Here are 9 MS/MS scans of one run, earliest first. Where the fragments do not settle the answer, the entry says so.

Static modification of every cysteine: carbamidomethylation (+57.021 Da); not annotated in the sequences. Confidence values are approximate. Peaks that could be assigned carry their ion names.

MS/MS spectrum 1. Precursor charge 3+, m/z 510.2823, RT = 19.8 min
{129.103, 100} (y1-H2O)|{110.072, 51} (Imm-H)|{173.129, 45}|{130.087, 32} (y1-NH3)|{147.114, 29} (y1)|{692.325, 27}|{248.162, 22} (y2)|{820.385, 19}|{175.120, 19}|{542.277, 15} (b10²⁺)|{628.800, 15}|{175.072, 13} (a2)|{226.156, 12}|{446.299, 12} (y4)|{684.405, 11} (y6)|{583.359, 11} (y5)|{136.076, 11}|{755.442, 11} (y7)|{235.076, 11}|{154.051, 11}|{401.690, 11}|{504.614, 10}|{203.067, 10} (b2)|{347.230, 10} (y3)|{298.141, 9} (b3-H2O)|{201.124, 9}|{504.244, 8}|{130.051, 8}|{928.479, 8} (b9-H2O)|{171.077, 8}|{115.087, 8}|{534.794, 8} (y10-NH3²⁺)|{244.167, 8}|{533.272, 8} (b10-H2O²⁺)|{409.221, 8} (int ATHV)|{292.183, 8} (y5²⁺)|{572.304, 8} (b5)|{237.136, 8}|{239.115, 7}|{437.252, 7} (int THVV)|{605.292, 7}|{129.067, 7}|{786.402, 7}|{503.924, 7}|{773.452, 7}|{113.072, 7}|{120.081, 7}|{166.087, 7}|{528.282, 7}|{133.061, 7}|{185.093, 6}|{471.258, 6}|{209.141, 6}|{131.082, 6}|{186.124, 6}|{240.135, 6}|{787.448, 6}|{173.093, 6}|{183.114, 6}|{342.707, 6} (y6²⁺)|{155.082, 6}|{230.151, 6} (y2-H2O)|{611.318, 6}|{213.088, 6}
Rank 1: DSIKQTTATHVVTK
Certainty: 99%

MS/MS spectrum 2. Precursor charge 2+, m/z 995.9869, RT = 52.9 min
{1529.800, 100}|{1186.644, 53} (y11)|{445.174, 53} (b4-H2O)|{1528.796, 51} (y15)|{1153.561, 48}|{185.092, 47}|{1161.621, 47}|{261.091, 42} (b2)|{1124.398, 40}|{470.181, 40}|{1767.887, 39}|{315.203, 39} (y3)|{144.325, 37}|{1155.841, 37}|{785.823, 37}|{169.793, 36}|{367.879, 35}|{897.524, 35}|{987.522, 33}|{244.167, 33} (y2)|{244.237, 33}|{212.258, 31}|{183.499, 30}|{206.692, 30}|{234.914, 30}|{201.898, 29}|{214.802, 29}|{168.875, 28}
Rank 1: METTPSSASISISQQQAPK
Certainty: 90%

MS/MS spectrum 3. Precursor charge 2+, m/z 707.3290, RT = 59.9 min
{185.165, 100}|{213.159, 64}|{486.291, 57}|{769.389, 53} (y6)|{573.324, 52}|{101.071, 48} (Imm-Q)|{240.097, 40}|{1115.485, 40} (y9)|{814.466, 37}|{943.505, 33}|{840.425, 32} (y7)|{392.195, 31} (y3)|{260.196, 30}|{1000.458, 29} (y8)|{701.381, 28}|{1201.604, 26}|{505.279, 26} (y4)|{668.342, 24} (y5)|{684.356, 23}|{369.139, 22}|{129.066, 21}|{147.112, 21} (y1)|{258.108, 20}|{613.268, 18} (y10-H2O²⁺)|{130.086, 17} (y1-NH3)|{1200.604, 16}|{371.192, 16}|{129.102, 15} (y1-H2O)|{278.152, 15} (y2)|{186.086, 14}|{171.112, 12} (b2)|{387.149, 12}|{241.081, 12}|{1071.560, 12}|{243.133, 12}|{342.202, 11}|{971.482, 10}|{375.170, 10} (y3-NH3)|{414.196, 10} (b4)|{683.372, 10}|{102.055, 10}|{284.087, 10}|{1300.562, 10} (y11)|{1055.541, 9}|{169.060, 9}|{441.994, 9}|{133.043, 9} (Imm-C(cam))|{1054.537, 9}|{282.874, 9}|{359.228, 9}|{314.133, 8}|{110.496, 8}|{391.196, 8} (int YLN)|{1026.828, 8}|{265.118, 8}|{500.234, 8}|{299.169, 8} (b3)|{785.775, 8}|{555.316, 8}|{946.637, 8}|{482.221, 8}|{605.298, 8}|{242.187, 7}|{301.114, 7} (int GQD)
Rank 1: LGQDCATYLNMK
Certainty: 99%
Probably co-isolated: VLEQEIQSPELK (2+), giving b2 213.159, y2 260.196, b3 342.202, y4 486.291, y5 573.324, y6 701.381, y7 814.466, y8 943.505, y9 1071.560, y10 1200.604

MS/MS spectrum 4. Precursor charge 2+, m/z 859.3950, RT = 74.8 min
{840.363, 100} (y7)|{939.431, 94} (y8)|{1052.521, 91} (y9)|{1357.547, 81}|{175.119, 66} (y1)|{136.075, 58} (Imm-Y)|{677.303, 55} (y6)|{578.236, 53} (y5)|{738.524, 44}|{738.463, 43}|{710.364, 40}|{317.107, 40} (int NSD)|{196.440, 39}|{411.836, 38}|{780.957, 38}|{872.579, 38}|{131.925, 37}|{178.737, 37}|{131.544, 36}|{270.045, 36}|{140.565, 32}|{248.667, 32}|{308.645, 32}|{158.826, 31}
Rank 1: YSNSDVIVYVGCGER
Certainty: 90%

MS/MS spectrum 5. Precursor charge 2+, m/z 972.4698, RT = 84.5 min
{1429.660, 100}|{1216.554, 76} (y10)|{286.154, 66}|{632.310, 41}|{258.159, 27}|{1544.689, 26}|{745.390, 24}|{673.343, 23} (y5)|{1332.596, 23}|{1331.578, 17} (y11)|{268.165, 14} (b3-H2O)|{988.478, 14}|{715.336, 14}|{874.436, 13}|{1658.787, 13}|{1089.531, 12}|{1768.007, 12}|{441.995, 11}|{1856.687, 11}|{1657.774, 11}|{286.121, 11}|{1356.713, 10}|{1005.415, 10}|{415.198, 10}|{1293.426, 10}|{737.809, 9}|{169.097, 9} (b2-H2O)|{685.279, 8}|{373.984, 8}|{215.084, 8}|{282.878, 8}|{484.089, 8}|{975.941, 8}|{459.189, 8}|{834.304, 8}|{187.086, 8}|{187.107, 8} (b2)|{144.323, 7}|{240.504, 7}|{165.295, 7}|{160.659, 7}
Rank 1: VSVVDIDPCASQPCQLR
Certainty: 90%
Probably co-isolated: VWLDPNETNEIANANSR (2+), giving b2 286.154, y6 632.310, y7 745.390, y8 874.436, y9 988.478, y10 1089.531, y13 1429.660, y14 1544.689, y15 1657.774

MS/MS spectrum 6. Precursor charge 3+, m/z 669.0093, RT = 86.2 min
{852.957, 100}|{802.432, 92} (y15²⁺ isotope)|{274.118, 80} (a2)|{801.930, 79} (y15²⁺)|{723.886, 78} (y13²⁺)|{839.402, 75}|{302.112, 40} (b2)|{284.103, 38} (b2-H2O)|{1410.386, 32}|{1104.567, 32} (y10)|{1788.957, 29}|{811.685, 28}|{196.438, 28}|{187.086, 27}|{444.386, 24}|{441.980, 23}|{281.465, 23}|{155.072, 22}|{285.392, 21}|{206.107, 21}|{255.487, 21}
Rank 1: DWTGVSVRPPSYEGTVVR
Certainty: 60%
Next best: something else (prob. 40%)

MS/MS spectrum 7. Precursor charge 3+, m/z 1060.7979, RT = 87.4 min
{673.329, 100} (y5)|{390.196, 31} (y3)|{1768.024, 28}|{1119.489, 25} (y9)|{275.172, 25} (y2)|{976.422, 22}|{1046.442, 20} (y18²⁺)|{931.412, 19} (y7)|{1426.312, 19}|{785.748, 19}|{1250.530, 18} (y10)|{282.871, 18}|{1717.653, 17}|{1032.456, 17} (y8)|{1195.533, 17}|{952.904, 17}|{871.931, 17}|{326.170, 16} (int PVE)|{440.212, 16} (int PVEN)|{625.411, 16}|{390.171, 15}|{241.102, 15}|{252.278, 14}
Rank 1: ISNTEVSESAAPVENGDTEMSTEEPWDQK
Certainty: 90%

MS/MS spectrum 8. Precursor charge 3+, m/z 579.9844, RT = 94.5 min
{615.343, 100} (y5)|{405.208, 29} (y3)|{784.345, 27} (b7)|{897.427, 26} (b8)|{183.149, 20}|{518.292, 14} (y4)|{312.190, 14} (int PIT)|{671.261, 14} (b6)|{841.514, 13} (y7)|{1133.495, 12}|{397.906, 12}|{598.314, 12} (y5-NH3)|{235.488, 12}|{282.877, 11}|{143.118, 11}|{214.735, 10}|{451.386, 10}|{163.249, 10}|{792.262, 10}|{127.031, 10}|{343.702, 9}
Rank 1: TESHTDLILLPITER
Certainty: 90%

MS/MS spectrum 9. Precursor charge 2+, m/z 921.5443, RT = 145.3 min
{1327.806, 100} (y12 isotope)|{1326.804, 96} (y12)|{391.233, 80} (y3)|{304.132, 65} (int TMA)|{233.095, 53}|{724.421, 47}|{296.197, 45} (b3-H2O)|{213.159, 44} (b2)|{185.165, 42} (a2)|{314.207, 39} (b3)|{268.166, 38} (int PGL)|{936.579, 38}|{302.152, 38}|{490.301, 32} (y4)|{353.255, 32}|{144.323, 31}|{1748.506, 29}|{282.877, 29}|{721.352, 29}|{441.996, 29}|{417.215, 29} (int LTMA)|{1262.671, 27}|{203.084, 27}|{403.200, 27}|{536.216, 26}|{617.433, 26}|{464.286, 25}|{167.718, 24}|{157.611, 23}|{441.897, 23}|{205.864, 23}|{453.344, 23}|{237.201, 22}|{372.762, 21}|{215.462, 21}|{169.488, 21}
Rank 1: VLTMAPGLITLEIVPFK
Certainty: 90%

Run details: Species sampled: Sparus aurata. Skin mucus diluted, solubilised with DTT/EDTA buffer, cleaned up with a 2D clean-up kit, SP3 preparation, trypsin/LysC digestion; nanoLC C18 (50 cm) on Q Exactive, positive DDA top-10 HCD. The sample: material: skin mucus; treatment: hypoxia. For digestion, trypsin was used. Acquisition instrument: Q Exactive.